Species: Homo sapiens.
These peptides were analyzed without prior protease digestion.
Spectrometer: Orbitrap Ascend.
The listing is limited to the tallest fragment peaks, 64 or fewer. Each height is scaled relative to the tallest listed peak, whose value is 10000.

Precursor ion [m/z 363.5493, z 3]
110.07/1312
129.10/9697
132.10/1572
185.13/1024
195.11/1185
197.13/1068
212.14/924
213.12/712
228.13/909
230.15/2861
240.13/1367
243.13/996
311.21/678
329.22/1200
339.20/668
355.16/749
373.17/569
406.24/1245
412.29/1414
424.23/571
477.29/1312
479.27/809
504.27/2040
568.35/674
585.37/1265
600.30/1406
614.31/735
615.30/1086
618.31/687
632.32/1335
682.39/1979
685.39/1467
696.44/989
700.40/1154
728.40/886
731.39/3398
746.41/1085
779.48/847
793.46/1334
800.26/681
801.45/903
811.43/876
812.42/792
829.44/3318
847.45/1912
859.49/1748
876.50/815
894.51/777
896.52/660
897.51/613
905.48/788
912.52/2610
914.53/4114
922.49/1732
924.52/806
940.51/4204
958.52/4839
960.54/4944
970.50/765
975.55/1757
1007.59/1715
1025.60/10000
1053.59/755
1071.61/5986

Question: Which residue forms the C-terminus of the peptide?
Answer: Leucine or isoleucine, i.e. L/I.

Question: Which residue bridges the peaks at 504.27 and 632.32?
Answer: The interval measures 128.05 and matches glutamine (Q), residue mass 128.06.

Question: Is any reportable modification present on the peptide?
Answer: No reportable modification.

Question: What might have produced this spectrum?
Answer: KTKVQKDEI
ID confidence: 99%

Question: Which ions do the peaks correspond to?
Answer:
y1	132.10
b2-H2O	212.14
b2-NH3	213.12
b2	230.15
y2-H2O	243.13
int. TKV-H2O	311.21
int. TKV	329.22
int. KDE-H2O	355.16
int. KDE	373.17
b7-NH3(2+)	406.24
b8(2+)	479.27
y4	504.27
b5-NH3	568.35
b5	585.37
y5-H2O	614.31
y5-NH3	615.30
y5	632.32
b6-NH3	696.44
y6	731.39
y7	859.49
b8-NH3	940.51
y8	960.54

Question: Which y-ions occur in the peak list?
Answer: y1, y4, y5, y6, y7 and y8.

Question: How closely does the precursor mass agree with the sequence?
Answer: The expected m/z is 363.5485, making the error +2.2 ppm.

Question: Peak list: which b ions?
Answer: b2, b5 and b8.